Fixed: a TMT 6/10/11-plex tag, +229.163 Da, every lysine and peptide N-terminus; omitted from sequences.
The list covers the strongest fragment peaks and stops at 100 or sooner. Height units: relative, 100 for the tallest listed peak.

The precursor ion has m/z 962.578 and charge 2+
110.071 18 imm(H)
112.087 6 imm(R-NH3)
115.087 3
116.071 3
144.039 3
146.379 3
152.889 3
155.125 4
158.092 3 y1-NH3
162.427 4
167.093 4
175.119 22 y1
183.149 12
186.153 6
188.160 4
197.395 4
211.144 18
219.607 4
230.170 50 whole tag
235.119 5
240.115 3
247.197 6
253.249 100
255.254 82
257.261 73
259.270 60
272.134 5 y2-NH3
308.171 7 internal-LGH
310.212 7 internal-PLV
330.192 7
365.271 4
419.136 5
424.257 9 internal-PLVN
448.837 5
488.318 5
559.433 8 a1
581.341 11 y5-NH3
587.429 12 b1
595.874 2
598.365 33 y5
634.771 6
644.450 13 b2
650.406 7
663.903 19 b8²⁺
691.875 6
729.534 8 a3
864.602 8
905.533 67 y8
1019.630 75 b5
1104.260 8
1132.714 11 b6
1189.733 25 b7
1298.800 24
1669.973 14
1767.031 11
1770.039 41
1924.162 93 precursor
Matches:
  KGLFDLGHPLVNR, 99%
Mods: only the fixed ones
Monoisotopic mass: 1923.1460 Da
Share of listed intensity explained: 47%
Bonds covered: 7 of 12
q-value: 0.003
Residues the ladder does not order: L3-D5, P9-N12

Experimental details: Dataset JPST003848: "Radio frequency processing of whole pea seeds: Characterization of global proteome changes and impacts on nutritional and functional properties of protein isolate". The material is from Lathyrus oleraceus subsp. oleraceus. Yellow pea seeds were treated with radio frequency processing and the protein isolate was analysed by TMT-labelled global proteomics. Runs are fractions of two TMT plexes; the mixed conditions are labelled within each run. Digestion: trypsin. Acquired on Q Exactive.